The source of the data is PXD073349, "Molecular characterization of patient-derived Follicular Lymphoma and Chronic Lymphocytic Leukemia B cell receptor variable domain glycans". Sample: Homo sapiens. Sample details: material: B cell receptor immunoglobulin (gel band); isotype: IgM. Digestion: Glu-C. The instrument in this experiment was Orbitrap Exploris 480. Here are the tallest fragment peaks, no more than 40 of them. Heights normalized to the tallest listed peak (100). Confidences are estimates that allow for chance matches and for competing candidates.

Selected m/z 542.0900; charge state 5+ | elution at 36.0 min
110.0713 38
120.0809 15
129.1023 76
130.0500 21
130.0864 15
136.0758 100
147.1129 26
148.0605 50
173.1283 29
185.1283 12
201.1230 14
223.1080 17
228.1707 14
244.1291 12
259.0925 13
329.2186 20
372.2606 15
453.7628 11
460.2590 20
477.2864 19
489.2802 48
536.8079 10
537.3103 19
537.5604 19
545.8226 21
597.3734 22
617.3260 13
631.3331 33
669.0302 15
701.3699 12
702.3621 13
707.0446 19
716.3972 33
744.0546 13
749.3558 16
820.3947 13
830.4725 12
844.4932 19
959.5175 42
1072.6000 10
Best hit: KVTMQNLNDRLASYLDKVRALEE [99%]
Mods: none | Elemental formula: C116H196N34O38S | Theoretical neutral mass: 2705.4170 Da | Error: -1.3 ppm | Matched intensity: 55% | Bond coverage: 12 of 22 | Measured neutral mass: 2705.414 Da | Residues whose order the peaks leave open: K1-V2, N8-Y14, R19-E22
Explained peaks:
110.0713 38 unassigned
120.0809 15 unassigned
129.1023 76 unassigned
130.0500 21 y1-18
130.0864 15 unassigned
136.0758 100 immonium Y
147.1129 26 unassigned
148.0605 50 y1
173.1283 29 internal VT-28
185.1283 12 internal LA
201.1230 14 internal VT
223.1080 17 unassigned
228.1707 14 b2
244.1291 12 internal DK
259.0925 13 y2-18
329.2186 20 b3
372.2606 15 unassigned
453.7628 11 unassigned
460.2590 20 b4
477.2864 19 unassigned
489.2802 48 unassigned
536.8079 10 y9(2+)
537.3103 19 unassigned
537.5604 19 unassigned
545.8226 21 unassigned
597.3734 22 unassigned
617.3260 13 y5
631.3331 33 y16(3+)
669.0302 15 y17(3+)
701.3699 12 unassigned
702.3621 13 b6
707.0446 19 y18(3+)
716.3972 33 y6
744.0546 13 unassigned
749.3558 16 unassigned
820.3947 13 unassigned
830.4725 12 unassigned
844.4932 19 y7
959.5175 42 y8
1072.6000 10 y9